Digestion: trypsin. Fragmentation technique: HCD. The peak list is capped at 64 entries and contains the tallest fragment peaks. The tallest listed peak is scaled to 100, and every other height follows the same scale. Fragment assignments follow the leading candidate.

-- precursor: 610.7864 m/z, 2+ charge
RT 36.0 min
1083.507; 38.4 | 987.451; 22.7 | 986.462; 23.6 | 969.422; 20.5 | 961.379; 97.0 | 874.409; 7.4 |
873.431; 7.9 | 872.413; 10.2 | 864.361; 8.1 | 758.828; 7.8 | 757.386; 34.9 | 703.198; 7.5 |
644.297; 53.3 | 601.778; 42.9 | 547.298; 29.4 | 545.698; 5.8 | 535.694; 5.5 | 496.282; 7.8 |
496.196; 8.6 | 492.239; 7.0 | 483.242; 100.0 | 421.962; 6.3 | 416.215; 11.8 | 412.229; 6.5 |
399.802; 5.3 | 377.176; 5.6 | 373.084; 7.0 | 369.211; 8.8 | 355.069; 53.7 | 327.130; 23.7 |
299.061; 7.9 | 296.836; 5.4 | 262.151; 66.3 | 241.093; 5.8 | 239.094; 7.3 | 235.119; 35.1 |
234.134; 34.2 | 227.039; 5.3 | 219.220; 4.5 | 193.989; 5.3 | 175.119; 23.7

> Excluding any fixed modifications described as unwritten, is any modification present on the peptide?
No, none to report.

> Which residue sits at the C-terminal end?
That is arginine (R).

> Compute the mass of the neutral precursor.
1219.558 Da, from (m/z − 1.00728) × 2.

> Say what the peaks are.
175.119 = y1 +R, 644.297 = y5, 757.386 = y6 +I, 872.413 = y7 +D, 986.462 = y8 +N, 1083.507 = y9 +P, 235.119 = b2 +HP, 969.422 = y8-17, 601.778 = prec-18^2, 327.130 = internal PND

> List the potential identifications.
HPNDIPENER (prob. 99%)

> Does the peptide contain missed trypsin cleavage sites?
No site was missed.

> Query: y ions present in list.
y1, y5, y6, y7, y8 and y9.

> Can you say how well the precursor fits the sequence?
Computed m/z 610.7864, giving +0.1 ppm error.